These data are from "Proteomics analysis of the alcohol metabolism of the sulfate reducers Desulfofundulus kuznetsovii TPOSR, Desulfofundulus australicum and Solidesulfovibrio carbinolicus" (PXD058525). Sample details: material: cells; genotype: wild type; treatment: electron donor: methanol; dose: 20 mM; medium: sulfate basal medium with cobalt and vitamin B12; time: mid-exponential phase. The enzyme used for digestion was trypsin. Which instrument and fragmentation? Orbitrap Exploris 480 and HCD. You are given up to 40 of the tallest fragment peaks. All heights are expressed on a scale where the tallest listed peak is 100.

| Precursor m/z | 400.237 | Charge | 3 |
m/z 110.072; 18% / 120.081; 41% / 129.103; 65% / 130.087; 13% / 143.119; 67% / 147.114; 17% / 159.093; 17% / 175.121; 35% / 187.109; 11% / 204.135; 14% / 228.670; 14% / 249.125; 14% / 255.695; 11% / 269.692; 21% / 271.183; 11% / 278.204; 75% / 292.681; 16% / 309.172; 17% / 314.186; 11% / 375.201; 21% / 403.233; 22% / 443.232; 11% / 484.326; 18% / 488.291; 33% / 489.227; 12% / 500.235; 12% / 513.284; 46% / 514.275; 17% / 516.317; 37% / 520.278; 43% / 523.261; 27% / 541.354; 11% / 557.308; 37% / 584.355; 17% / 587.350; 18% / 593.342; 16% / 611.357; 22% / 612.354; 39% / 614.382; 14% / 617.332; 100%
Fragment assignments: {"129.103": "y1-H2O", "513.284": "b4", "612.354": "b5", "516.317": "y5", "403.233": "y4", "587.350": "y6", "147.114": "y1", "584.355": "a5", "204.135": "y2", "130.087": "y1-NH3", "187.109": "y2-NH3", "314.186": "y3-H2O"}
Assignment: LRENVALAQGK, high
Calculated mass: 1197.6830 Da
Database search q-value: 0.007
Protein match: Chemotaxis protein (C3Y92_15875, A0A4P6HT67)
Location: 109-119
Residues whose order the peaks leave open: L1-N4, A8-Q9